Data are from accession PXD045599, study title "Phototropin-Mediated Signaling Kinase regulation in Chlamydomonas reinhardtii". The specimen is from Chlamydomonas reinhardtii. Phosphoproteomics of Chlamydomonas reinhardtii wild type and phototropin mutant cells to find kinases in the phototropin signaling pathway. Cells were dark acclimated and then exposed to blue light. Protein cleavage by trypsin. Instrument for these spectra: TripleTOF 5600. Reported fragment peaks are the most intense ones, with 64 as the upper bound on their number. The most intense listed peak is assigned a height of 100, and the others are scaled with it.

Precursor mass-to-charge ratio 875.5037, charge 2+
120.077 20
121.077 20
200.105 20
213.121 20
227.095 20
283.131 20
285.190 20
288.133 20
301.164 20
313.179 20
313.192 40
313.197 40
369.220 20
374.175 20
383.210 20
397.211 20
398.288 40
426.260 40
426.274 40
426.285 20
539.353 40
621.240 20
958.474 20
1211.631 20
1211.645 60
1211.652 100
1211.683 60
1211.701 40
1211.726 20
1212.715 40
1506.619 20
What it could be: {"AAGILIPEGLQANGANIK": "weak"}
Fragment assignments: 1211.645 y12+, 313.192 b4+, 426.274 b5+, 539.353 b6+, 200.105 b3+, 397.211 internal IPEG